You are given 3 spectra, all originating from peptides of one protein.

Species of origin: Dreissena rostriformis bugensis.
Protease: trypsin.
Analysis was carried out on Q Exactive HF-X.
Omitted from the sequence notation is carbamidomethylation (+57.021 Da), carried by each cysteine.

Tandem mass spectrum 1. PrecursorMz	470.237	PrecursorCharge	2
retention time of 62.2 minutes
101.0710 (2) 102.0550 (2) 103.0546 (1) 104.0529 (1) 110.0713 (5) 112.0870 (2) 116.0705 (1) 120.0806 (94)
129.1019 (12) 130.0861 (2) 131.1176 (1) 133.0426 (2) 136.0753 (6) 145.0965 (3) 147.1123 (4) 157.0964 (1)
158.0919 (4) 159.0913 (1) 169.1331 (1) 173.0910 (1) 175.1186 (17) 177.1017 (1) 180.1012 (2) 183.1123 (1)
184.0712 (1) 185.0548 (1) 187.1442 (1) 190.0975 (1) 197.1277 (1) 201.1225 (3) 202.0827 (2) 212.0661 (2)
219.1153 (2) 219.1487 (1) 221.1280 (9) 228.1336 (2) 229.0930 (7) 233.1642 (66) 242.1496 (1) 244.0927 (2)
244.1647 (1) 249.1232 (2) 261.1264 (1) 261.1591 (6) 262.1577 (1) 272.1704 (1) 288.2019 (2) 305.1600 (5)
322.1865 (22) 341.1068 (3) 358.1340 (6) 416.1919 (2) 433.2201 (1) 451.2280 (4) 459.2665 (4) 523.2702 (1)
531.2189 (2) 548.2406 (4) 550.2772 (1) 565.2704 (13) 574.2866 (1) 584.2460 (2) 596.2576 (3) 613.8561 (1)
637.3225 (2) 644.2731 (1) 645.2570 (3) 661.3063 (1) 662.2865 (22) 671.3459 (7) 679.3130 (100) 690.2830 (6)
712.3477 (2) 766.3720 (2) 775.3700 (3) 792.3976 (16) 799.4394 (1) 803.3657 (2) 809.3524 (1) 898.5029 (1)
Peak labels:
y1 175.12
y2 322.19
y3 451.23
y4 565.27
y5 679.31
y6 792.40
b2 261.16
y1-NH3 158.09
y2-NH3 305.16
y3-H2O 433.22
y4-NH3 548.24
y5-H2O 661.31
y5-NH3 662.29
y6-NH3 775.37
a2 233.16
int. IN 228.13
int. NN 229.09
int. NE 244.09
int. NNE 358.13
imm E 102.06
imm R-NH3 112.09
imm F 120.08
Top candidate: FINNEFR
Conf.: 99%
Next best: nothing close

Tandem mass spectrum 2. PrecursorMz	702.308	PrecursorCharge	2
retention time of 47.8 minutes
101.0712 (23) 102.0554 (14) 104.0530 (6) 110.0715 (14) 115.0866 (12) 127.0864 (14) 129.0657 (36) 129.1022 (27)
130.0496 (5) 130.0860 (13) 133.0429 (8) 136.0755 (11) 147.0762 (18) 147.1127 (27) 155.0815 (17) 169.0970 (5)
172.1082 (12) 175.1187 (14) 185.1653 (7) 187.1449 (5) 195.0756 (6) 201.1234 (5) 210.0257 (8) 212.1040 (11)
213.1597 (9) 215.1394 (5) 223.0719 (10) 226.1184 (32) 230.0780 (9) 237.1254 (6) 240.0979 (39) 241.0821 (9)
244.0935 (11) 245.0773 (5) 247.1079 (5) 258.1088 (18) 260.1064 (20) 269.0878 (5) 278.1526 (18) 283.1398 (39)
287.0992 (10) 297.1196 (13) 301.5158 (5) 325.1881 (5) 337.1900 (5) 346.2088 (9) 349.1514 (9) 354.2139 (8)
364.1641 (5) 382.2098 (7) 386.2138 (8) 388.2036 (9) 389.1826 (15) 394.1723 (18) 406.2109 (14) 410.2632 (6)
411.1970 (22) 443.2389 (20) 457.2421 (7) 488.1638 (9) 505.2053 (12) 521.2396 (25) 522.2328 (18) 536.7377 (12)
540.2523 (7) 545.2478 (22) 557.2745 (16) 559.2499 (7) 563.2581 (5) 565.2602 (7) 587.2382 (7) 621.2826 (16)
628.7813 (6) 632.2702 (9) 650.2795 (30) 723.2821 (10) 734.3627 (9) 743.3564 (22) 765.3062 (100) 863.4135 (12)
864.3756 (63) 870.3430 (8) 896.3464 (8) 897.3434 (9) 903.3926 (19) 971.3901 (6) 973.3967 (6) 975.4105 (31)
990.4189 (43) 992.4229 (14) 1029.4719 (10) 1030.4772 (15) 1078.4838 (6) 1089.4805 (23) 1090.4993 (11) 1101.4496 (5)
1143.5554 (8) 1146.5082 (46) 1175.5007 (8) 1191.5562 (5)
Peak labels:
y1 147.11
y2 278.15
y3 406.21
y4 521.24
y5 650.28
y6 765.31
y7 864.38
y9 1089.48
y9²⁺ 545.25
y10 1146.51
b2 258.11
y1-H2O 129.10
y1-NH3 130.09
y3-H2O 388.20
y3-NH3 389.18
y5-H2O 632.27
y8-NH3 975.41
y9-NH3²⁺ 536.74
y11-H2O²⁺ 628.78
b2-H2O 240.10
b2-NH3 241.08
b3-H2O 297.12
b4-H2O 394.17
b5-H2O 522.23
a1 102.06
int. GP-CO 127.09
int. GP 155.08
int. PQ 226.12
int. DQ 244.09
int. DE 245.08
int. QM 260.11
int. QGP 283.14
int. PQV 325.19
int. GPQV 382.21
int. QGPQ 411.20
int. DEDQ 488.16
imm Q 101.07
imm M 104.05
Top candidate: EQGPQVDEDQMK
Conf.: 99%
Next best: nothing close

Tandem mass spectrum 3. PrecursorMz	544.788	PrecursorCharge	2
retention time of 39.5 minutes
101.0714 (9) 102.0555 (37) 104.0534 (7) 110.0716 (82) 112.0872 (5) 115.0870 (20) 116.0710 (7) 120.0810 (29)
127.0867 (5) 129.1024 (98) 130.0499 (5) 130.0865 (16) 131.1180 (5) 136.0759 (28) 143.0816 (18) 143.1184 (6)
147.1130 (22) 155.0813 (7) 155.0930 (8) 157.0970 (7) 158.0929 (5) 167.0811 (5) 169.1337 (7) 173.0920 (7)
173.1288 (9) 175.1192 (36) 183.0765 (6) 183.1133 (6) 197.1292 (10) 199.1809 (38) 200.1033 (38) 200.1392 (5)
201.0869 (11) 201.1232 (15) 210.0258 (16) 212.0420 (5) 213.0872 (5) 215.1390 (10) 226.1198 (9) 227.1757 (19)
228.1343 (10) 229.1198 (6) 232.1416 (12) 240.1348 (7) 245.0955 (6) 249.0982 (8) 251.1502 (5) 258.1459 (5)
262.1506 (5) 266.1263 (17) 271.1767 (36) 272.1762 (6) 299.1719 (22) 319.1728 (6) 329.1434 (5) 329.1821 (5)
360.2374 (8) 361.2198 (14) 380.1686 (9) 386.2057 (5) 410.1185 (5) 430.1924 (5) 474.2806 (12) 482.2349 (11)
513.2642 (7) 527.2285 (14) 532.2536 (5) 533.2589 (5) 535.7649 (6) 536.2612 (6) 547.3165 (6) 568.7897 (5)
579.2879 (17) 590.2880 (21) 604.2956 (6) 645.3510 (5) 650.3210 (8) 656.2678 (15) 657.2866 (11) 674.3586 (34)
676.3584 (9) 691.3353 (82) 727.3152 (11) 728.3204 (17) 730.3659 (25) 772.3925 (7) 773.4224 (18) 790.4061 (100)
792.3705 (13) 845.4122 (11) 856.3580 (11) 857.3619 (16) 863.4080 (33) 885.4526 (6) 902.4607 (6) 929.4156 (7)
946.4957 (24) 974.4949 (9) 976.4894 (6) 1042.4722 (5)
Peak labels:
y1 175.12
y2 262.15
y3 361.22
y5 590.29
y6 691.34
y7 790.41
y9 946.50
b2 143.08
b3 200.10
b4 299.17
y1-NH3 158.09
y7-H2O 772.39
a2 115.09
a4 271.18
int. AGV 228.13
int. NDV 329.14
int. VTND 430.19
imm R-NH3 112.09
Top candidate: AAGVVTNDVSR
Conf.: 99%
Next best: nothing close

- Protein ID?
  aldehyde dehydrogenase (NAD(+)) (DPMN_103504, A0A9D4HA63, Dreissena polymorpha).

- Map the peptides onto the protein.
  FINNEFR (43-49), EQGPQVDEDQMK (360-371), AAGVVTNDVSR (448-458).

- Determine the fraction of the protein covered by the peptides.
  Of 520 residues, they cover 30 (6%).